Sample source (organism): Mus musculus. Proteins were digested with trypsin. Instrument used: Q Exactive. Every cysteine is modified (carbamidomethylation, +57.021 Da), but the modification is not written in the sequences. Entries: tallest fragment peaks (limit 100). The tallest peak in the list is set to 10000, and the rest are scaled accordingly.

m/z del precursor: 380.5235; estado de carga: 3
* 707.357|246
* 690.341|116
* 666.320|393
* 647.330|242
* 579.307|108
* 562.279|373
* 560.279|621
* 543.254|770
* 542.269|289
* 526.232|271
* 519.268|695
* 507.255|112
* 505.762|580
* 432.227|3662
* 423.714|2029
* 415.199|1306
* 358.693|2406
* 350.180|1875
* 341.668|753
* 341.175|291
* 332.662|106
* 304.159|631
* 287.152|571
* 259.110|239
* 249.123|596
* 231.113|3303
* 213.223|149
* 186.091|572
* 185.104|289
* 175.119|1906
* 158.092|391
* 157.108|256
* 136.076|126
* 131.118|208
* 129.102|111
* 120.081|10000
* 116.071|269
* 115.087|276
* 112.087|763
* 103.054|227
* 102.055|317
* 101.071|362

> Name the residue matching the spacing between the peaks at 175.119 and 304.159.
A difference of 129.040 is observed; it matches glutamate (E), residue mass 129.043.

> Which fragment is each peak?
175.119 = y1 +R, 304.159 = y2 +E, 560.279 = y4 +QQ, 358.693 = y5^2 +R, 505.762 = y7^2 +FF, 157.108 = y1-18, 158.092 = y1-17, 542.269 = y4-18, 543.254 = y4-17, 350.180 = y5-17^2, 423.714 = y6-17^2, 259.110 = b2-18, 562.279 = b4-18, 690.341 = b5-18, 102.055 = a1, 249.123 = a2, 579.307 = FFRQ internal, 101.071 = imm(Q), 112.087 = imm(R-17), 120.081 = imm(F)

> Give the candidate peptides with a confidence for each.
EFFRQQER
Estimated probability: 99%
Runners-up: none in contention

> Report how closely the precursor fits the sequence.
Calculated m/z: 380.5246; error: -2.9 ppm.

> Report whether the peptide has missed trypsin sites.
Total missed: 1 (after R4).

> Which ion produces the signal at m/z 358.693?
m/z 358.693 is due to y5^2, that is, the last 5 residues (RQQER), charge 2+.

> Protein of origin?
Drebrin (Dbn1, Q9QXS6), residues 292 to 299.